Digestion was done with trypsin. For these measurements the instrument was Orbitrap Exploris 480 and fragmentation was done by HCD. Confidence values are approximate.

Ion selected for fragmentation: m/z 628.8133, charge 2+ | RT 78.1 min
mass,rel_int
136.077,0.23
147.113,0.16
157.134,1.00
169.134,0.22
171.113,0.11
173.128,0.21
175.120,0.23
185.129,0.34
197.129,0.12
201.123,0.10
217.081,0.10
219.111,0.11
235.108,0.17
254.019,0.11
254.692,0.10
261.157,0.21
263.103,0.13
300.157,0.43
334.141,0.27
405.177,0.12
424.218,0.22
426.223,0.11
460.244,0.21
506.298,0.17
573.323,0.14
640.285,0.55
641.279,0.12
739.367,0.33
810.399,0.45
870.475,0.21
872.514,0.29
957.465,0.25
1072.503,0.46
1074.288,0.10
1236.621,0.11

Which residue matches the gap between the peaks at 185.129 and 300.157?
The interval measures 115.028 and matches aspartate (D), residue mass 115.027.

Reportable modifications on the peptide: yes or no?
Modifications to report: none.

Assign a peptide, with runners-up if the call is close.
ALDFAVSEYNK 99%

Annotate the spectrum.
* 157.134 = a2
* 640.285 = y5
* 1072.503 = y9
* 810.399 = y7
* 300.157 = b3
* 185.129 = b2
* 739.367 = y6
* 334.141 = int DFA
* 957.465 = y8
* 136.077 = imm(Y)
* 424.218 = y3
* 261.157 = y2
* 235.108 = int DF-CO
* 147.113 = y1
* 263.103 = int DF
* 171.113 = int AV
* 217.081 = int SE